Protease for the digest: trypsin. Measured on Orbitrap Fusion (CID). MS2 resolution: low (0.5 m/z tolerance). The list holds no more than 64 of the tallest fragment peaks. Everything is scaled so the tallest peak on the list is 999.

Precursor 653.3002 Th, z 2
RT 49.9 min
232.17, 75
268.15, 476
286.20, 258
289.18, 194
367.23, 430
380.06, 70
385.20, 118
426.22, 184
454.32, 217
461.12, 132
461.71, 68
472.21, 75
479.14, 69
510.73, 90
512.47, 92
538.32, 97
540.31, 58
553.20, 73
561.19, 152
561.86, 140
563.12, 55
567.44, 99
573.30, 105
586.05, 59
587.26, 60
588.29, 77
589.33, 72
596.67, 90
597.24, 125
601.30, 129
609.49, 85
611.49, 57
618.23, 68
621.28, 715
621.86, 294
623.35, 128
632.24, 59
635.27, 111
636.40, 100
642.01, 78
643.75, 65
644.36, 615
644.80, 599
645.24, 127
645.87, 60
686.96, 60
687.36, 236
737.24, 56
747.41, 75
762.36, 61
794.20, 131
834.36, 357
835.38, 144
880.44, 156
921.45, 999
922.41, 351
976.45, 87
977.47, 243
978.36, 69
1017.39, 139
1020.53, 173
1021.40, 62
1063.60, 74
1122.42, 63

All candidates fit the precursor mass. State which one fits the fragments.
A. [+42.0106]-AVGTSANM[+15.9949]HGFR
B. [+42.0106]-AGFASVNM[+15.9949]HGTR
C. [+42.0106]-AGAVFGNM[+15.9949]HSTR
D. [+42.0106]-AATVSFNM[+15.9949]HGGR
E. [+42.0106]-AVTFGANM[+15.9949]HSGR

D
b and y ions matched to peaks: 2 for A, 1 for B, 2 for C, 17 for D and 4 for E.

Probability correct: 0.99
Annotated peaks:
232.17 y2
268.15 b3-H2O
286.20 b3
289.18 y3
367.23 b4-H2O
385.20 b4
426.22 y4
454.32 b5-H2O
472.21 b5
510.73 y9++
573.30 y5
601.30 b6-H2O
644.36 parent-H2O++
687.36 y6
834.36 y7
835.38 y7 isotope
880.44 b8
921.45 y8
922.41 y8 isotope
1017.39 b9
1020.53 y9
1021.40 y9 isotope